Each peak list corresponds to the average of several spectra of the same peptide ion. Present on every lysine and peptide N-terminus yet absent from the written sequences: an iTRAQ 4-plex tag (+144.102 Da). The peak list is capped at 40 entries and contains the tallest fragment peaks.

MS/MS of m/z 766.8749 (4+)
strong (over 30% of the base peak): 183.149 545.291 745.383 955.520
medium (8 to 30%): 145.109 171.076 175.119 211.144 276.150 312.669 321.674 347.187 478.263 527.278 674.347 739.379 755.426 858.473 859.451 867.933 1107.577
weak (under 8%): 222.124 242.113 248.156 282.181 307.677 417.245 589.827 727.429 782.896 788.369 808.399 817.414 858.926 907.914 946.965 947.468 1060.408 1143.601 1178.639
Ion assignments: 175.119 = y1 | 417.245 = y3 | 674.347 = y5 | 745.383 = y6 | 858.473 = y7 | 955.520 = y8 | 478.263 = y8²⁺ | 1143.601 = y10 | 276.150 = b1 | 347.187 = b2 | 788.369 = b13²⁺ | 527.278 = b4-H3PO4 | 1178.639 = b10-H3PO4 | 589.827 = b10-H3PO4²⁺ | 739.379 = b13-H3PO4²⁺ | 782.896 = b14-H3PO4²⁺ | 248.156 = a1 | 183.149 = int(PI-CO) | 211.144 = int(PI) | 282.181 = int(PIA) | 145.109 = cleaved tag
Candidate peptides: {"MAPT(+79.97)PIPTRSPSDSSTASTPIAEQIER": "45%", "MAPTPIPTRS(+79.97)PSDSSTASTPIAEQIER": "40%", "MAPTPIPTRS(+79.97)PSDSSTASTPIAQEIER": "5%"}
Taxon: Mus musculus

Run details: organism=Mus musculus. Precursors were fragmented using HCD.